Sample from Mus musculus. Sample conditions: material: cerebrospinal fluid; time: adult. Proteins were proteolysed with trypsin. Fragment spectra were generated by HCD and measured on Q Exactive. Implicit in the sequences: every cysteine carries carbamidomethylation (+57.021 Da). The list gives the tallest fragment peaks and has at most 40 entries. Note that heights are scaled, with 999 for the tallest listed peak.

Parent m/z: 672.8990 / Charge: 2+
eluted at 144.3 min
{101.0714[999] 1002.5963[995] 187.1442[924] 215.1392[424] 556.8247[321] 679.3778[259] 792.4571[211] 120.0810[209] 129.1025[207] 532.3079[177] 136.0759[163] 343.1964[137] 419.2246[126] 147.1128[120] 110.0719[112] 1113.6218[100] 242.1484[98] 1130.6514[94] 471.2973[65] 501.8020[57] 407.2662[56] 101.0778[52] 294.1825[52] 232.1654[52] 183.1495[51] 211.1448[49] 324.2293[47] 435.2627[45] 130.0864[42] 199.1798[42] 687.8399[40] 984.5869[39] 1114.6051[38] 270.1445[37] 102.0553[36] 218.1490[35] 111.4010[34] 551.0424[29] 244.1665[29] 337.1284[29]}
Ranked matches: {"TLQPLLFINSAK": "99%"}
Chemical formula: C63H105N15O17; Calculated mass: 1343.7813 Da; Species: Mus musculus; Stretches of unproven order: T1-L2, P4-L5, N9-S10
Fragment matches:
- immonium Q, 101.0714
- immonium F, 120.0810
- y1-H2O, 129.1025
- y1-NH3, 130.0864
- y1, 147.1128
- PL-CO internal, 183.1495
- a2, 187.1442
- PL internal, 211.1448
- b2, 215.1392
- y2, 218.1490
- LQ internal, 242.1484
- PLL internal, 324.2293
- b3, 343.1964
- y4, 419.2246
- PLLF internal, 471.2973
- y9++, 501.8020
- y5, 532.3079
- y10-H2O++, 556.8247
- y6, 679.3778
- y7, 792.4571
- y9-H2O, 984.5869
- y9, 1002.5963
- y10-NH3, 1113.6218
- y10, 1130.6514